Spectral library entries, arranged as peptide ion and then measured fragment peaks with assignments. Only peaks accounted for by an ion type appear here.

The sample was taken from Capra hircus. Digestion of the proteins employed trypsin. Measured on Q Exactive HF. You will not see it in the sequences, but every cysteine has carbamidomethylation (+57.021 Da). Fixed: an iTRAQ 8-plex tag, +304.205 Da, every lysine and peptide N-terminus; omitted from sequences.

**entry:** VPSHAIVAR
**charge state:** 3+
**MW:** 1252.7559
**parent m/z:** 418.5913
mass/charge | int | Ion
----- | ----- | -----
850.4820 | 3 | y8
753.4326 | 5 | y7
666.4032 | 5 | y6
588.3627 | 6 | b3
570.3501 | 7 | b3-H2O
529.3460 | 31 | y5
458.3126 | 14 | y4
404.2777 | 44 | b1
398.7321 | 2 | b5++
376.2868 | 5 | a1
363.2154 | 4 | b4++
345.2245 | 9 | y3
333.7063 | 6 | y6++
328.1989 | 4 | y3-NH3
322.1895 | 3 | int(HAI)
305.2118 | 10 | whole tag
296.1370 | 3 | int(SHA)
284.1990 | 4 | int(AIV)
229.1295 | 8 | y2-NH3
225.0979 | 4 | int(SH)
209.1038 | 6 | int(HA)
207.0880 | 3 | int(SH-H2O)
197.1041 | 3 | int(SH-CO)
185.1292 | 7 | int(AI)
181.1092 | 4 | int(HA-CO)
175.1189 | 21 | y1
158.0928 | 5 | y1-NH3
157.1334 | 3 | int(AI-CO)
112.0871 | 4 | R-NH3 immonium
110.0713 | 100 | H immonium
P(correct): 0.99

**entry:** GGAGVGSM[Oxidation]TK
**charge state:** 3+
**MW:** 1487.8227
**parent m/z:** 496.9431
mass/charge | int | Ion
----- | ----- | -----
790.4294 | 4 | b7
779.4528 | 4 | y5-CH4SO
772.4224 | 11 | b7-H2O
762.4402 | 3 | a7
722.4285 | 2 | y4-CH4SO
703.4003 | 15 | b6
646.3784 | 17 | b5
635.3977 | 5 | y3-CH4SO
618.3837 | 17 | a5
552.3622 | 26 | y2
547.3099 | 100 | b4
534.3511 | 5 | y2-H2O
519.3145 | 6 | a4
490.2888 | 28 | b3
462.2939 | 12 | a3
451.3139 | 32 | y1
419.2517 | 24 | b2
413.2228 | 2 | y5-H2O++
391.2563 | 3 | a2
362.2300 | 12 | b1
341.1979 | 5 | y3-H2O++
305.2085 | 8 | whole tag
267.6796 | 5 | y2-H2O++
157.0971 | 6 | int(GV)
145.0608 | 3 | int(GS)
129.1023 | 9 | int(GV-CO)
P(correct): 0.99